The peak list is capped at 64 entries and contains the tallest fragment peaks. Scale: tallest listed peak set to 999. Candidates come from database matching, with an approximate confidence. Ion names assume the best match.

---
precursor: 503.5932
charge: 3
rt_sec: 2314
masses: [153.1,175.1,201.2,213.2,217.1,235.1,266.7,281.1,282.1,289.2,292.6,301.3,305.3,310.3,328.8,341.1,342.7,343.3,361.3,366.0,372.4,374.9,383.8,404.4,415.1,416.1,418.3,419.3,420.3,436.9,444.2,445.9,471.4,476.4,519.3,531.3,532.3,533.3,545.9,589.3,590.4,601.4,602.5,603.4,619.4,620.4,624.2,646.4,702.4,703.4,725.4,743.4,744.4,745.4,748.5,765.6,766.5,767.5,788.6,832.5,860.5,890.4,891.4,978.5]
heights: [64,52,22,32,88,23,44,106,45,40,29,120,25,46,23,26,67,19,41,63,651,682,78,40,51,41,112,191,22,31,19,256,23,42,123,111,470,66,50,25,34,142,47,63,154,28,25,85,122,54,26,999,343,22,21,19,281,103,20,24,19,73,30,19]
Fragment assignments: 175.1 [y1] | 289.2 [y2] | 418.3 [y3] | 531.3 [y4] | 646.4 [y5] | 743.4 [y6] | 372.4 [y6^2+] | 890.4 [y7] | 445.9 [y7^2+] | 545.9 [y9^2+] | 419.3 [b1] | 532.3 [b2] | 619.4 [b3] | 766.5 [b4] | 978.5 [b6] | 725.4 [y6-18] | 601.4 [b3-18] | 748.5 [b4-18] | 420.3 [b1 isotope] | 533.3 [b2 isotope] | 620.4 [b3 isotope] | 744.4 [y6 isotope] | 767.5 [b4 isotope] | 891.4 [y7 isotope]
Sequences that fit:
1) [+304.2054]-NLSM[+15.9949]PDLENR: 99%
PTMs: an iTRAQ 8-plex tag on the N-terminus and oxidation on M4; Chemical formula: C55[13C]7H105N18[15N]O22S; Monoisotopic mass: 1507.7607 Da; Error: -2.0 ppm; Bond coverage: 9 of 9; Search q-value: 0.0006; Residues whose order the peaks leave open: none

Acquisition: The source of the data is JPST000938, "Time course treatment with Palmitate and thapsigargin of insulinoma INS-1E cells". The material is from Rattus rattus. Recorded for this sample: material: INS-1E insulinoma cells; strain: INS-1E. Enzyme used for proteolysis: trypsin. Measured on LTQ Orbitrap Velos (CID). Fragment m/z values are accurate only to about 0.5.